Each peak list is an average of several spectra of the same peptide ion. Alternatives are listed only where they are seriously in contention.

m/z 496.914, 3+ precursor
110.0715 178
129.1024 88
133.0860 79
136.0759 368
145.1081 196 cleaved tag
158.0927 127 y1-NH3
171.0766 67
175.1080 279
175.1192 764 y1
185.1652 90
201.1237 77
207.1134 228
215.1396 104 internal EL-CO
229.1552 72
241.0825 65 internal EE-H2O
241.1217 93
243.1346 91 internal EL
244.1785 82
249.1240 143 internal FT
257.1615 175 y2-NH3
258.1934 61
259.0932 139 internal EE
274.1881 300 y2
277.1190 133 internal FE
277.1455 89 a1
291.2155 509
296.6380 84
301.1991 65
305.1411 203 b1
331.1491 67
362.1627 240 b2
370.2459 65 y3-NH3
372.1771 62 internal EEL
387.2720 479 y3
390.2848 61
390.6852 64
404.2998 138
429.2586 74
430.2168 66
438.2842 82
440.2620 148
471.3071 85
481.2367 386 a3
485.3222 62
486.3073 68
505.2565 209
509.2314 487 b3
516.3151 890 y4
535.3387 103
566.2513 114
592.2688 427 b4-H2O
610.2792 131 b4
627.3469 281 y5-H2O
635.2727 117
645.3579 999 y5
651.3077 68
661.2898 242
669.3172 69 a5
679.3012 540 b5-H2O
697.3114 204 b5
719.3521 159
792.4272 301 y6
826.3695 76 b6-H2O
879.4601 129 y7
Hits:
1. [iTRAQ4plex]-C[Carbamidomethyl]GFTSFEELVR, probability 99%
Explained intensity: 66%
Order taken from the database: none

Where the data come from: Material from Plasmodium falciparum was analysed. Spectra were acquired by HCD fragmentation.